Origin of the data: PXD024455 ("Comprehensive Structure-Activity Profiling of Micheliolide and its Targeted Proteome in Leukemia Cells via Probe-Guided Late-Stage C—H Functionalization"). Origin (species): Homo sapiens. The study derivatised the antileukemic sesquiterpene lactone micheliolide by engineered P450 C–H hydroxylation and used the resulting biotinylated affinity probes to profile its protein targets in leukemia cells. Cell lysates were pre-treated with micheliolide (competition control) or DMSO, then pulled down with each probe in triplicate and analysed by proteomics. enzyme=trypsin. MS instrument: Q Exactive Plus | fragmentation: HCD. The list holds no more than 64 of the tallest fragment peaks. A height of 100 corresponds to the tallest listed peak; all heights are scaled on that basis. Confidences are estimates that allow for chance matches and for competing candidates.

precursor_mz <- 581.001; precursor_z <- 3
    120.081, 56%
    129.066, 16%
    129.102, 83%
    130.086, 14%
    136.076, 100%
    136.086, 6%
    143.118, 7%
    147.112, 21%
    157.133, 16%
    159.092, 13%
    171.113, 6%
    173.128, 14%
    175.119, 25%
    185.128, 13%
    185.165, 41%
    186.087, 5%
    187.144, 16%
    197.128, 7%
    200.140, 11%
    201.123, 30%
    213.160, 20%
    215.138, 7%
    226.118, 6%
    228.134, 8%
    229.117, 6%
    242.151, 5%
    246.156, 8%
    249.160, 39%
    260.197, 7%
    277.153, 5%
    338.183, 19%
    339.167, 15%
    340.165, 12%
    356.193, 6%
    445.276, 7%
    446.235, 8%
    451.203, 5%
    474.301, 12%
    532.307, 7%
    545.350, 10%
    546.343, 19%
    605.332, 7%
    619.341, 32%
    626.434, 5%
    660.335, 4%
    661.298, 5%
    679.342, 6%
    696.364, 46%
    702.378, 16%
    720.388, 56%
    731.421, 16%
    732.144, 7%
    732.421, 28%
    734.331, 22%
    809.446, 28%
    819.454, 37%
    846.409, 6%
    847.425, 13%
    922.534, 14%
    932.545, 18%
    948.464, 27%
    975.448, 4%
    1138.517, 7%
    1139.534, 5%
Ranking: {"DLKPQNILVTSSGQIK": 0.99}
Mods: none
Chemical formula: C76H133N21O25
Monoisotopic mass: 1739.9781 Da
Share of listed intensity explained: 38%
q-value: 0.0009
Protein: Cyclin-dependent kinase 6 (CDK6, Q00534)
Position in protein: 145-160
Protein's organism: Homo sapiens
Measured neutral mass: 1739.981 Da
Residues whose order the peaks leave open: D1-L2, K3-N6, G13-Q14
What each peak is:
129.102 → y1-H2O
130.086 → y1-NH3
147.112 → y1
201.123 → a2
229.117 → b2
260.197 → y2
356.193 → internal QNI
445.276 → y4
532.307 → y5
619.341 → y6
679.342 → b6-NH3
696.364 → b6
702.378 → y7-H2O
720.388 → y7
809.446 → b7
819.454 → y8
922.534 → b8
932.545 → y9